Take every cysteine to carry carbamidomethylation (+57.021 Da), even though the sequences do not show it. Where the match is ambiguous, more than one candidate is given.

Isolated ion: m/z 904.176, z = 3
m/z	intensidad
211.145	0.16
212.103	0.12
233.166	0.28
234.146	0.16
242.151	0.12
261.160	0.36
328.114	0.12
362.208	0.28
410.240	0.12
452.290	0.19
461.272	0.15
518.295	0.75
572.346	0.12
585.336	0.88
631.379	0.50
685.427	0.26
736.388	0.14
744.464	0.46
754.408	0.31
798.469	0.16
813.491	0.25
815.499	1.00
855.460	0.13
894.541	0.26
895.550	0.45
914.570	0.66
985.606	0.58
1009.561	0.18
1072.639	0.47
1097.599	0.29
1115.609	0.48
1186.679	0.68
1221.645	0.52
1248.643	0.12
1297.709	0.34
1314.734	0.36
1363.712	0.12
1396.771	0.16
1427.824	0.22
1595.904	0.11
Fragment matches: PL internal 211.145; NP internal 212.103; a2 233.166; y2 234.146; LQ internal 242.151; b2 261.160; b3 362.208; PALQ internal 410.240; PLLQ internal 452.290; y4 461.272; y5 518.295; b5 572.346; y12-NH3 2+ 585.336; y6 631.379; b6 685.427; y7 744.464; y16 2+ 798.469; b7 813.491; y8 815.499; y9 914.570; y10 985.606; y11 1072.639; b10-H2O 1097.599; b10 1115.609; y12 1186.679; y13-NH3 1297.709; y13 1314.734; b13 1396.771; y14 1427.824; y16 1595.904
Putative peptide: FITPLLQSTNPALQNSAVALLGNLSK, probability 99%
Chemical formula: C122H204N32O37; Monoisotopic mass: 2709.5065 Da; Bond coverage: 18 of 25; From protein: Plakophilin 1b (pkp1b, E7FBR0); Species: Danio rerio; Precursor neutral mass: 2709.506 Da; Order taken from the database: F1-I2, P4-L5, S8-N10, P11-A12, N23-L24, S25-K26

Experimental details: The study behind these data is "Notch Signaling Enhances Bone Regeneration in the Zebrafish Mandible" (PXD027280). Sample species: Danio rerio. The enzyme used for digestion was trypsin. Instrument for these spectra: Q Exactive HF. Fragments with a clear isotope pattern were recalculated as singly charged ions.